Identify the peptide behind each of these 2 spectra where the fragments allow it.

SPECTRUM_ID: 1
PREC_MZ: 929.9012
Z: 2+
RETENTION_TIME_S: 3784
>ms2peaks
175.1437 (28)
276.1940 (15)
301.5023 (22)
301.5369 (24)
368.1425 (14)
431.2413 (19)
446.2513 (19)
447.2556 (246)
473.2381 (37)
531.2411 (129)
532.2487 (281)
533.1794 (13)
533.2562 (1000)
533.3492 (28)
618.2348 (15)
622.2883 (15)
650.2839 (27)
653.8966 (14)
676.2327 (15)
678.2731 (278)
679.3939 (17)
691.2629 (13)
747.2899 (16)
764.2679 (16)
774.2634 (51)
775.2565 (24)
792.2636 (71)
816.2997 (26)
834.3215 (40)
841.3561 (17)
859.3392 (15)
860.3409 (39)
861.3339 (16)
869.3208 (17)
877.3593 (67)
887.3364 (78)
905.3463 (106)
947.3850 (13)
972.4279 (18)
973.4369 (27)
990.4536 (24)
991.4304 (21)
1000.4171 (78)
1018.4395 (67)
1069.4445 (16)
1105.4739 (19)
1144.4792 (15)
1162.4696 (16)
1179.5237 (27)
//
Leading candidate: none found

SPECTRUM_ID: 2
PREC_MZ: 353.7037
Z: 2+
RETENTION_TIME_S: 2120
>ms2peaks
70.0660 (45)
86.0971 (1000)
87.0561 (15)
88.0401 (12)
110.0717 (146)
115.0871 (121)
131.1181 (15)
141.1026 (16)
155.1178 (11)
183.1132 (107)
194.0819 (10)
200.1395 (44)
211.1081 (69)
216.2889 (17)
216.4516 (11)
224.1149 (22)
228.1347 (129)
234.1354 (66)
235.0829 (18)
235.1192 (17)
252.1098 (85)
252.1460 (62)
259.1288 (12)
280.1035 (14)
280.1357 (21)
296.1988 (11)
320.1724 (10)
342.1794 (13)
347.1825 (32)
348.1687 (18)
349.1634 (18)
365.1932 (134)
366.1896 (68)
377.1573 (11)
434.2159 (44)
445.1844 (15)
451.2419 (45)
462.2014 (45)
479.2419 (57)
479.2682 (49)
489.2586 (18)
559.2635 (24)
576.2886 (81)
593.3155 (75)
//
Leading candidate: unidentified

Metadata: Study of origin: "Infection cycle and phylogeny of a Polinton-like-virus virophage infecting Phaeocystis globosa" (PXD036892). The sample: method: Q Exactive HF. Peptides were generated by digestion with trypsin. Acquired with HCD fragmentation.